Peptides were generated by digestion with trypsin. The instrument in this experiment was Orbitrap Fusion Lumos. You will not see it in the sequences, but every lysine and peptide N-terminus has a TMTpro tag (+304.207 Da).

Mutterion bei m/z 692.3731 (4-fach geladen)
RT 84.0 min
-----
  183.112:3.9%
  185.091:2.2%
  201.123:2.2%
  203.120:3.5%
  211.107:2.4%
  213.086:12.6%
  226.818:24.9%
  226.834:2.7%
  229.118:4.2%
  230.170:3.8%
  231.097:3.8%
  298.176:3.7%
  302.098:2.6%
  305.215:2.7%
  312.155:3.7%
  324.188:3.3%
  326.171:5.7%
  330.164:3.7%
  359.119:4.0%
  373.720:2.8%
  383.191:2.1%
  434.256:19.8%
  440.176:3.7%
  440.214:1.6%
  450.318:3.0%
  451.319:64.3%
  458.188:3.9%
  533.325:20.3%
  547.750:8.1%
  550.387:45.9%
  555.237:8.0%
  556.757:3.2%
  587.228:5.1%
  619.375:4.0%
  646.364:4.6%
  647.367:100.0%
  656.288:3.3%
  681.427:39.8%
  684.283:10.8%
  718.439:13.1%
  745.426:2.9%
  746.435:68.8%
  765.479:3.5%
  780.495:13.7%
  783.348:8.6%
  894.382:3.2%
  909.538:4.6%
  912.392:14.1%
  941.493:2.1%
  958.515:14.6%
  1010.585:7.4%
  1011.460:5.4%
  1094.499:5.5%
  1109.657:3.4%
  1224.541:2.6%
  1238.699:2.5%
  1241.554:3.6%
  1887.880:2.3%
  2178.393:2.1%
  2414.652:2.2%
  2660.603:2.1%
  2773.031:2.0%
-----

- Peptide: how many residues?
  It has 20 residues.

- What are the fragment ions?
  - 451.319: y1
- 550.387: y2
- 681.427: y3
- 780.495: y4
- 909.538: y5
- 1010.585: y6
- 1109.657: y7
- 1238.699: y8
- 434.256: b1
- 533.325: b2
- 647.367: b3
- 746.435: b4
- 958.515: b6
- 941.493: b6-17
- 619.375: a3
- 718.439: a4
- 183.112: int VT-18
- 185.091: int PD-28
- 201.123: int VT
- 213.086: int PD
- 229.118: int DI
- 231.097: int TE
- 302.098: int GDE
- 312.155: int VPD
- 326.171: int PDI
- 330.164: int EVT
- 359.119: int GGDE
- 383.191: int PDIG
- 440.214: int PDIGG
- 555.237: int PDIGGD
- 305.215: tag ion

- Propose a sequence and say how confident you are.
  {"EVNVPDIGGDEVEVTEVMVK": "99%"}

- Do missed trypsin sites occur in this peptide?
  No missed sites.